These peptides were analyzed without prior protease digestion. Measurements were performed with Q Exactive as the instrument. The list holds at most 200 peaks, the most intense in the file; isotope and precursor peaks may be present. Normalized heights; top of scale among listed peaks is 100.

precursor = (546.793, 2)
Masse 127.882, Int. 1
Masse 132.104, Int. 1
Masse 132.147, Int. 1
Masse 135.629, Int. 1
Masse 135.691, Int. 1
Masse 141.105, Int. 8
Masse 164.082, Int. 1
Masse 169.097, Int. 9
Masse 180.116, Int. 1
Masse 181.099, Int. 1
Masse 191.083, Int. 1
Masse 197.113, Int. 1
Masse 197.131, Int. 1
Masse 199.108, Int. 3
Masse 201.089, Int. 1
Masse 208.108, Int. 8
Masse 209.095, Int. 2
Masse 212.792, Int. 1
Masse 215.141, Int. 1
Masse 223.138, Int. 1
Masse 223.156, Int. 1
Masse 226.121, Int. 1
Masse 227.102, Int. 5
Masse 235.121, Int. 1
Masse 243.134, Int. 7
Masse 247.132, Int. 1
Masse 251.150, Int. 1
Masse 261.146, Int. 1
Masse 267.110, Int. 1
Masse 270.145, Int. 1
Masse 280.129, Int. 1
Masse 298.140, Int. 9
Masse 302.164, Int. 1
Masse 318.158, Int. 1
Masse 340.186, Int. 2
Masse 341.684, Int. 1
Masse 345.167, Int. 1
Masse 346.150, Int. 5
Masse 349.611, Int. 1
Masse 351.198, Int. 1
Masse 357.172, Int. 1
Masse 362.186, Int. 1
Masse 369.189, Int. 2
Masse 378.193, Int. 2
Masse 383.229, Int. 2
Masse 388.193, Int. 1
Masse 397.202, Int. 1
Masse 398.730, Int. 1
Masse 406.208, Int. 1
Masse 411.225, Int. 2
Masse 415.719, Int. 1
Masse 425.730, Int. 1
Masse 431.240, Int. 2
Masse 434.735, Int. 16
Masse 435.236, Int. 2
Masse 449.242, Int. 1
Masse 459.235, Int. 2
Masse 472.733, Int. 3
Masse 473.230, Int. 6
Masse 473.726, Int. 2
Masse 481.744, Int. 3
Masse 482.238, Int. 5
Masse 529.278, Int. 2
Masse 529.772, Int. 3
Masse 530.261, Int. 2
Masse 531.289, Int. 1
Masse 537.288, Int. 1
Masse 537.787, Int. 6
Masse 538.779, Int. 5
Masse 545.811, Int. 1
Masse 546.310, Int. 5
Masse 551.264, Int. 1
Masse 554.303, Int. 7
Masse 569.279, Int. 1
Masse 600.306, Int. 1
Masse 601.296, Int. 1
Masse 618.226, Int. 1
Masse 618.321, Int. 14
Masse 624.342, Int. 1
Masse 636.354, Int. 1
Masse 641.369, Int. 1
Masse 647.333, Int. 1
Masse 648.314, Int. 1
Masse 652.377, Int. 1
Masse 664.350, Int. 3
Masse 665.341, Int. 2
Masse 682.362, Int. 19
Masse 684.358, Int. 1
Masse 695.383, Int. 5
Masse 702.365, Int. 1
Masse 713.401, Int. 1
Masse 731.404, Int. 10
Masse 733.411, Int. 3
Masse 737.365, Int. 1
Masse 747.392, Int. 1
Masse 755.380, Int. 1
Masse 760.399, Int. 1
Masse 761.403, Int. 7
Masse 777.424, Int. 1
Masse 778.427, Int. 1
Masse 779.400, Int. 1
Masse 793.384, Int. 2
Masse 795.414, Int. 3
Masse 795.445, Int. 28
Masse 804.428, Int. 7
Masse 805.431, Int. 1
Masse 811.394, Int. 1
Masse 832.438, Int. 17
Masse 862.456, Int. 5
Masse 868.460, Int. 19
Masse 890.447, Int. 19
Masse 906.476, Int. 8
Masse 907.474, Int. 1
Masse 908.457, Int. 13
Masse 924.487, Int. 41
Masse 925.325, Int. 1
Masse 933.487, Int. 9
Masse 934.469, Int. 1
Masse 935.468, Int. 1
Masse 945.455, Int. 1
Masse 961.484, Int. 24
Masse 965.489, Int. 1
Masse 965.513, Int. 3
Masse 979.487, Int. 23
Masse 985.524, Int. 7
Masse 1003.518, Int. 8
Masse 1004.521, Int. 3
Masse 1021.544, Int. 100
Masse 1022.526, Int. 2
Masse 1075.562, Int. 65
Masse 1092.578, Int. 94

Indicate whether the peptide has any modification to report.
No.

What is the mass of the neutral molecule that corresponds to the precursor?
The calculation (m/z − 1.00728) × 2 returns 1091.571 Da.

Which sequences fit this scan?
APELQRHEL
Estimated confidence: 0.99

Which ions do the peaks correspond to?
1021.544 [y(8)] | 1092.578 [precursor] | 924.487 [y(7)] | 795.445 [y(6)] | 961.484 [b(8)] | 682.362 [y(5)] | 832.438 [b(7)] | 933.487 [a(8)] | 298.140 [b(3)] | 169.097 [b(2)] | 906.476 [y(7)-H2O] | 141.105 [a(2)] | 761.403 [int(PELQRH)] | 243.134 [y(2)-H2O] | 554.303 [y(4)] | 537.787 [precursor-H2O 2+] | 695.383 [b(6)] | 227.102 [int(PE)] | 472.733 [b(8)-NH3 2+] | 664.350 [y(5)-H2O] | 199.108 [int(PE-CO)] | 665.341 [y(5)-NH3] | 340.186 [int(PEL)] | 411.225 [b(4)] | 383.229 [a(4)] | 280.129 [b(3)-H2O] | 624.342 [int(PELQR)] | 261.146 [y(2)] | 907.474 [y(7)-H2O isotope] | 132.104 [y(1)] | 267.110 [int(HE)] | 551.264 [int(QRHE)] | 270.145 [a(3)] | 341.684 [y(5) 2+]
Likely co-fragmented peptide: QPHLSRQDL, charge 2, m/z 547.29; its peaks: 531.289 [y(4)] | 618.321 [y(5)] | 731.404 [y(6)] | 868.460 [y(7)] | 965.513 [y(8)]